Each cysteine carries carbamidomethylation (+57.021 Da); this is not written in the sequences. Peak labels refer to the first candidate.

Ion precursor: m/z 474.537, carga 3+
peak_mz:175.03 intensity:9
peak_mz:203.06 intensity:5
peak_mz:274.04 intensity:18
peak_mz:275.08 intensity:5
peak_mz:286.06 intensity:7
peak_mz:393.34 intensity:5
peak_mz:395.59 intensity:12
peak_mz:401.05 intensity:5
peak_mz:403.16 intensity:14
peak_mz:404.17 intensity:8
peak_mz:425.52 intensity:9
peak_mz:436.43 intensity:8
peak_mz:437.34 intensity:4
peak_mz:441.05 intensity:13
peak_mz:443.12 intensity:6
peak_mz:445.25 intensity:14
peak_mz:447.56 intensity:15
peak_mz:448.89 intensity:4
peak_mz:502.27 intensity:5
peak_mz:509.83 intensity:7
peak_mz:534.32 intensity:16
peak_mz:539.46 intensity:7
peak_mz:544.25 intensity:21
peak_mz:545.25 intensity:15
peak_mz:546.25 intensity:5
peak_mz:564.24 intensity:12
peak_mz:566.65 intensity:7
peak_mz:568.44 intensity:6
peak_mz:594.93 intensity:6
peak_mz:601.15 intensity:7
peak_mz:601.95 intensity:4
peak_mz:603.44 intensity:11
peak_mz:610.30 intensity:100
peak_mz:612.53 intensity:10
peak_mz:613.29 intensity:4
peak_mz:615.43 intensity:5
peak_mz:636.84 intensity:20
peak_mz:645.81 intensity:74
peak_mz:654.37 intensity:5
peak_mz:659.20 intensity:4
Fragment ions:
610.30 y10^2+
645.81 y11^2+
636.84 y11-H2O^2+
395.59 y6^2+
175.03 a2
566.65 y9^2+
509.83 y8^2+
502.27 y4
203.06 b2
Candidate peptides: {"MASNLDCQMSHK": 0.99}
Elemental formula: C55H92N18O20S3; Calculated monoisotopic mass: 1420.5897 Da; Intensity explained: 47%; Cleavages seen: 6 of 11; Precursor neutral mass: 1420.589 Da; Order not shown by the fragments: L5-D6, C7-Q8, M9-K12

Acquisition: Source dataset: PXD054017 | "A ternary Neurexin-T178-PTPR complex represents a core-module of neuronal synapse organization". Organisms in this study: Mus musculus and Rattus norvegicus. Conditions of this sample: material: brain membrane fraction; genotype: NRX3 knockout; treatment: affinity purification with anti-NRX3; method: Orbitrap Elite, CID top10. Digestion protease: trypsin. Note that fragmentation was by CID. Fragment masses are of low resolution, good to about 0.5 m/z.